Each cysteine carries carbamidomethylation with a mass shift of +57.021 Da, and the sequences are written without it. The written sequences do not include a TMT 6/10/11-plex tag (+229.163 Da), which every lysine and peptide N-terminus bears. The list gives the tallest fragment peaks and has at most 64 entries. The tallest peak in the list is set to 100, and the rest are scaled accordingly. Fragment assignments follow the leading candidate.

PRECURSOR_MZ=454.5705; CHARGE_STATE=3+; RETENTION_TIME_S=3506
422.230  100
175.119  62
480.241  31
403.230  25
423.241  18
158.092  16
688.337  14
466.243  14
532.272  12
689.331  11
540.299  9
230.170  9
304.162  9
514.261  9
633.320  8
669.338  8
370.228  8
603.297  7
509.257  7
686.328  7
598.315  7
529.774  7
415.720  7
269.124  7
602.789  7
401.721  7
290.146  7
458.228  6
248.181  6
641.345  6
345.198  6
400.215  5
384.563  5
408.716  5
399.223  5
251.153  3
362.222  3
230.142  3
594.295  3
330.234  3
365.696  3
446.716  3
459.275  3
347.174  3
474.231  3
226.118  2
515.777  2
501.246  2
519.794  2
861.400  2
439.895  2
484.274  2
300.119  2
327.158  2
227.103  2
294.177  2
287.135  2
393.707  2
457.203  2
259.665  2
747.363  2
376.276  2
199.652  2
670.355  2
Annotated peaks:
175.119  y1 +R
304.162  y2 +E
403.230  y3 +V
532.272  y4 +E
633.320  y5 +T
747.363  y6 +N
861.400  y7 +N
509.257  y8^2+ +R
345.198  b1 +D
251.153  b2^2+ +R
415.720  b5^2+ +NNT
480.241  b6^2+ +E
529.774  b7^2+ +V
594.295  b8^2+ +E
158.092  y1-NH3
287.135  y2-NH3
514.261  y4-H2O
484.274  b2-NH3
598.315  b3-NH3
230.170  intact tag
Leading candidate: DRNNTEVER 0.99
PTMs: only the fixed ones | Formula: C51[13C]4H93N18[15N]O21 | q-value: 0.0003 | Species: Homo sapiens | Observed mass: 1360.690 Da | Order not shown by the fragments: none

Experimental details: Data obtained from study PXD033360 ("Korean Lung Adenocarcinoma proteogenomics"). The sample under study is from Homo sapiens. The sample: material: lung tissue; clinical group: never-smoker lung adenocarcinoma without EGFR or ALK alteration; extract: tryptic peptides, high-pH reversed-phase fraction, global proteome; fraction: 20. The protease here was trypsin. Fragmentation: HCD; instrument: Q Exactive.